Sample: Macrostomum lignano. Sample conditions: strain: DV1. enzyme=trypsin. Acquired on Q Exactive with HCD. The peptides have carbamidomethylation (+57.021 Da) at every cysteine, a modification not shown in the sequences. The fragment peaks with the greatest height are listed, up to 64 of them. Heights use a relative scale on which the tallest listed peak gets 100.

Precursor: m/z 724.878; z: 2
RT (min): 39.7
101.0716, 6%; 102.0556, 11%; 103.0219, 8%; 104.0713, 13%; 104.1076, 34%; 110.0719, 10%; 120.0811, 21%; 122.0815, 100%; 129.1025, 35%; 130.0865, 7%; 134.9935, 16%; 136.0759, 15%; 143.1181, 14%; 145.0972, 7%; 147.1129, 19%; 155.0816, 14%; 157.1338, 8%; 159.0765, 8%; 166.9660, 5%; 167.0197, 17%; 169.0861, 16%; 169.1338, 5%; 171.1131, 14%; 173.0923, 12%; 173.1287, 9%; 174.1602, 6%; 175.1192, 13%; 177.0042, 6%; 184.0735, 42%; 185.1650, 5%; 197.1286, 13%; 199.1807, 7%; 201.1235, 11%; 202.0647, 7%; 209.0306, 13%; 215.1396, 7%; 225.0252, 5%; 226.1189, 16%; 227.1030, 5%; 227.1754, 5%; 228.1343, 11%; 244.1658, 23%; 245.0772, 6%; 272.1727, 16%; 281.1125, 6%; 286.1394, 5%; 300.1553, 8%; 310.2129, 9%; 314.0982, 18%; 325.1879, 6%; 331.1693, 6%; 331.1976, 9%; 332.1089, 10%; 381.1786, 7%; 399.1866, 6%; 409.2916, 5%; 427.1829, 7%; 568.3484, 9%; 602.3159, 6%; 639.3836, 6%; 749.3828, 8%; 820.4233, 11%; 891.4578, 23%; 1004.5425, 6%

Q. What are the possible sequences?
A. ATASNLAAFAEASPK 0.90

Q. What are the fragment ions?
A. 102.0556 = imm(E); 120.0811 = imm(F); 129.1025 = y1-18; 130.0865 = y1-17; 145.0972 = a2; 147.1129 = y1; 155.0816 = b2-18; 173.0923 = b2; 226.1189 = b3-18; 244.1658 = y2; 331.1976 = y3; 602.3159 = y6; 749.3828 = y7; 820.4233 = y8; 891.4578 = y9; 1004.5425 = y10

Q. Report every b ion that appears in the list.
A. b2.

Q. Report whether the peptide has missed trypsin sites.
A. Zero missed sites.

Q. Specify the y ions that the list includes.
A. y1, y2, y3, y6, y7, y8, y9 and y10.

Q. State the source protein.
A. C-type lectin domain-containing protein (A0A1I8IMI4), residues 1607 to 1621; the same sequence is also encoded elsewhere (other genes: 6).